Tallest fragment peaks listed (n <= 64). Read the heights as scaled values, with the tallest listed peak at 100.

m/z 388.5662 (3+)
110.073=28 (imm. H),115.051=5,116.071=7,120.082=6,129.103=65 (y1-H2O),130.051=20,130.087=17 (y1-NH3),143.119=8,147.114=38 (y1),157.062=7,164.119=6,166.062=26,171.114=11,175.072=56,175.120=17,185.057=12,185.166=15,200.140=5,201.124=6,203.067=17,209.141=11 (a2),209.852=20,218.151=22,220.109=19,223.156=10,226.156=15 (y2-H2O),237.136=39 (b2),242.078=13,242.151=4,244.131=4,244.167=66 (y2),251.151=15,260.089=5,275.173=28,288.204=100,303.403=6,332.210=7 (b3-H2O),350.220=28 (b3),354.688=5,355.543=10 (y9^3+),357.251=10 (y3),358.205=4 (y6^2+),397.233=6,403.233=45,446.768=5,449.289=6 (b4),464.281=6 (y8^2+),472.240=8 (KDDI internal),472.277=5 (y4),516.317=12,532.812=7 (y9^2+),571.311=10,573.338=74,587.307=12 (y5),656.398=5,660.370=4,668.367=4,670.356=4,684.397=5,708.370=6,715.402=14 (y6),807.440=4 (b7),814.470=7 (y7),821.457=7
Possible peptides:
* VHLVKDDIPK (near certain)
Chemical formula: C53H90N14O15
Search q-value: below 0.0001
Taxon: Drosophila melanogaster
Neutral mass: 1162.677 Da
Further peaks fit a co-eluting peptide: DSGIDIR, 2+, precursor 388.20. Ions: y1 = 175.120 | b2 = 203.067 | b3 = 260.089 | y2 = 288.204 | y3 = 403.233 | y4 = 516.317 | y5 = 573.338 | y6 = 660.370

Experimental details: The sample is from Drosophila melanogaster. Protein cleavage by trypsin. Fragmentation was done with HCD.